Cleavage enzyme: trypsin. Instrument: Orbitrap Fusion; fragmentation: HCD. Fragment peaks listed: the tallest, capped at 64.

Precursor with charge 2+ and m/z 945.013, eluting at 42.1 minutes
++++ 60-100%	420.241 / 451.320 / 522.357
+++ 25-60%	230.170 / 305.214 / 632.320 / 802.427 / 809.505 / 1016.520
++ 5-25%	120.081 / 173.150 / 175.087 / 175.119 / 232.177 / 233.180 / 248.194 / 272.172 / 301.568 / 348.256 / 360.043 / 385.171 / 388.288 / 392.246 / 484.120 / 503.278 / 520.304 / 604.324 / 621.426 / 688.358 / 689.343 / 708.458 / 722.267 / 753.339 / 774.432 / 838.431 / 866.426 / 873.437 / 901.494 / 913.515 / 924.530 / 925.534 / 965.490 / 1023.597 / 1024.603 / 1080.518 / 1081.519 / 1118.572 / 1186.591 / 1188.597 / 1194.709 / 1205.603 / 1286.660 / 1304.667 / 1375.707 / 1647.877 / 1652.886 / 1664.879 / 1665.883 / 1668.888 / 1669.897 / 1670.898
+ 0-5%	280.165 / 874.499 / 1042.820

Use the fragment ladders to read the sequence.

Precursor: m/z 945.013; charge: 2+; neutral mass: 1888.011 Da.

From the C-terminus, the y series, with water plus one proton (19.018) as its origin:
y1 451.320: +432.302 = K(+304.21)
y2 522.357: +71.037 = A
y3 621.426: +99.069 = V
y4 708.458: +87.032 = S
y5 809.505: +101.047 = T
y6 924.530: +115.025 = D
y7 1023.597: +99.067 = V
Spacing between the final y ion and MH+: 865.42 = a gap, left open

Series: b; read from: N-terminus; start: a proton (1.007):
b1 420.241: +419.234 = D with the terminal +304.21
b ion 753.339: +333.098 = possibly M(+15.99) + W (order not shown)
b ion 866.426: +113.087 = L/I
b ion 965.490: +99.064 = V
b ion 1080.518: +115.028 = D

Result: (tmtpro)-D[333.098 Da]LVDTSVAK(tmtpro), incomplete where a mass is shown. I and L are not distinguished.

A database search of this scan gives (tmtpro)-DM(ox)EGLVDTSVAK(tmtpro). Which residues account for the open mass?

The gap of 333.098 is M(ox)EG, calculated 333.099.
The whole peptide comes to 1888.011 Da, against 1888.011 measured.

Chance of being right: 99%
Fragment ions: {"whole tag": 305.214, "a1": 392.246, "b1": 420.241, "y1": 451.320, "b2-CH4SO": 503.278, "y2": 522.357, "y3": 621.426, "b3-CH4SO": 632.320, "b4-CH4SO": 689.343, "y4": 708.458, "b4": 753.339, "b5-CH4SO": 802.427, "y5": 809.505, "a5": 838.431, "b5": 866.426, "b6-CH4SO": 901.494, "y6": 924.530, "b6": 965.490, "b7-CH4SO": 1016.520, "y7": 1023.597, "y7 isotope": 1024.603, "b7": 1080.518, "b7 isotope": 1081.519}